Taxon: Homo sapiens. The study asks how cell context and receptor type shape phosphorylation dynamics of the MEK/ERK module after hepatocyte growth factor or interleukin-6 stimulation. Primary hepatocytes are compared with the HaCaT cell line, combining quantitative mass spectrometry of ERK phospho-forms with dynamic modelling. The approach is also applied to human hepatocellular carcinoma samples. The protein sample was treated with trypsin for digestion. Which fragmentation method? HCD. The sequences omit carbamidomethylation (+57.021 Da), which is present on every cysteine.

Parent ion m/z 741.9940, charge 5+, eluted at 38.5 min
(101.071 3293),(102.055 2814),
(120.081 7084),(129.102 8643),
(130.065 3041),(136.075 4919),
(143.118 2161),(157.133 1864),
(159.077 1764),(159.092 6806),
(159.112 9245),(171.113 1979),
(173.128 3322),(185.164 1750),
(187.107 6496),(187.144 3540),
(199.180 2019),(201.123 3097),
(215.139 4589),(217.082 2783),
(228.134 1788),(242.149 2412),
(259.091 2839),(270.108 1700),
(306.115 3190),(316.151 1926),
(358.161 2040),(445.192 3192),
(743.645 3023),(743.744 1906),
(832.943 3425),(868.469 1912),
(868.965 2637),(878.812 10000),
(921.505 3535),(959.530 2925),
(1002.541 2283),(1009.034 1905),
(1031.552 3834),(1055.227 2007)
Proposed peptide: SVEEVASEIQPFLRGAGSIAGASASPKEKYSLVEAK
Certainty: possible
Matched peaks: 878.812 -> y26+++; 159.112 -> a2; 129.102 -> y1-H2O; 120.081 -> imm. F; 187.107 -> b2; 136.075 -> imm. Y; 921.505 -> y27+++; 832.943 -> y16++; 101.071 -> imm. Q; 445.192 -> b4; 201.123 -> y2-NH3; 959.530 -> y19-H2O++; 259.091 -> int. EE; 102.055 -> imm. E; 217.082 -> int. SE; 868.965 -> y17++ isotope; 242.149 -> int. IQ; 143.118 -> int. VA-CO; 358.161 -> int. VEE; 171.113 -> int. VA; 316.151 -> b3; 868.469 -> y17++; 159.077 -> int. AS